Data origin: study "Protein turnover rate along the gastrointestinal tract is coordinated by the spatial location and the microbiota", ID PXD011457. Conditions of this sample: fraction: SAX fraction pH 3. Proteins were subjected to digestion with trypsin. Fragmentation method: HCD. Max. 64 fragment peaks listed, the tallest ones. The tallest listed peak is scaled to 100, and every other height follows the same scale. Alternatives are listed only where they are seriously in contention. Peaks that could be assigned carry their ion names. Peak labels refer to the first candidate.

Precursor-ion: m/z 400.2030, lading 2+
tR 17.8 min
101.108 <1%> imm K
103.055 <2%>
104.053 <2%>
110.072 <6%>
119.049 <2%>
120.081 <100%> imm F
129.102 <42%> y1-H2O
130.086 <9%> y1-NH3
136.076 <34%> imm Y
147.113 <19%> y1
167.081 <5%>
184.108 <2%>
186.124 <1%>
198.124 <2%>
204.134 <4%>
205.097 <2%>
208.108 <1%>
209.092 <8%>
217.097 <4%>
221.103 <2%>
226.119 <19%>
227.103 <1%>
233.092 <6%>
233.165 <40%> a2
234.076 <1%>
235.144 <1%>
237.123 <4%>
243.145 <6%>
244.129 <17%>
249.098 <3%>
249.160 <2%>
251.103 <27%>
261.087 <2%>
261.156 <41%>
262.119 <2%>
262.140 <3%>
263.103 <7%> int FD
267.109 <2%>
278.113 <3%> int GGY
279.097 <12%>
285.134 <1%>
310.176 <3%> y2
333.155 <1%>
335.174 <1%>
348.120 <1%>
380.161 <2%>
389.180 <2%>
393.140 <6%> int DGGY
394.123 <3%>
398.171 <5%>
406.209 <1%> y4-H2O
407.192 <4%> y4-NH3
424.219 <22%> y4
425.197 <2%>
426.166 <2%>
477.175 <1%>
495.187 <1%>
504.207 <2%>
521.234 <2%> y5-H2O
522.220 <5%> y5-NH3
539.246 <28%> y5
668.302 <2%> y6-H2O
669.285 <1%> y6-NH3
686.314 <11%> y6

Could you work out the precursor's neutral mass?
(m/z − 1.00728) × 2 = 798.391 Da.

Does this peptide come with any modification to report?
No reportable modification.

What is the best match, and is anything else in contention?
IFDGGYK - firm

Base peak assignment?
Peak at m/z 120.081, assigned imm F: the immonium ion of phenylalanine.

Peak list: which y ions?
y1, y2, y4, y5 and y6.